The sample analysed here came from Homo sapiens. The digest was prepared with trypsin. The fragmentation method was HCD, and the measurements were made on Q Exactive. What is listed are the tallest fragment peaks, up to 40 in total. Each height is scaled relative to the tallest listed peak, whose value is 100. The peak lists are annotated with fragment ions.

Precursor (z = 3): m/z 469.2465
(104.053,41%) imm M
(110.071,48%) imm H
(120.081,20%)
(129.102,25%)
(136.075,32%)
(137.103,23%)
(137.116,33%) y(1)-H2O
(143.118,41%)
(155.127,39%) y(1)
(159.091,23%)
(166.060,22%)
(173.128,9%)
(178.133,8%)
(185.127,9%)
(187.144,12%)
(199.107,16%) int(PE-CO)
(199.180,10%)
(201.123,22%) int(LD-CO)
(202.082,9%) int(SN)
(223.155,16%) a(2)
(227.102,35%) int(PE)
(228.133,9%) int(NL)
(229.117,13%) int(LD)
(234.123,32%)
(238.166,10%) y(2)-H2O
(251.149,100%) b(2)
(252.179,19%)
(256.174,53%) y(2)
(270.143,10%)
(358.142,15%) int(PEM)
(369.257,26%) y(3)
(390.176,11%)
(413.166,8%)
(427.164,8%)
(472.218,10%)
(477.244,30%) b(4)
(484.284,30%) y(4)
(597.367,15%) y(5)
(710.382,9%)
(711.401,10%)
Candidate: LHPEMSNLDLTK(+8.01) [99%]
Molecular formula: C54[13C]6H100N14[15N]2O20S; Precursor error: +1.0 ppm; Intensity explained: 61%; Bonds covered: 7 of 11; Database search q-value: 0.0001; Organism: Homo sapiens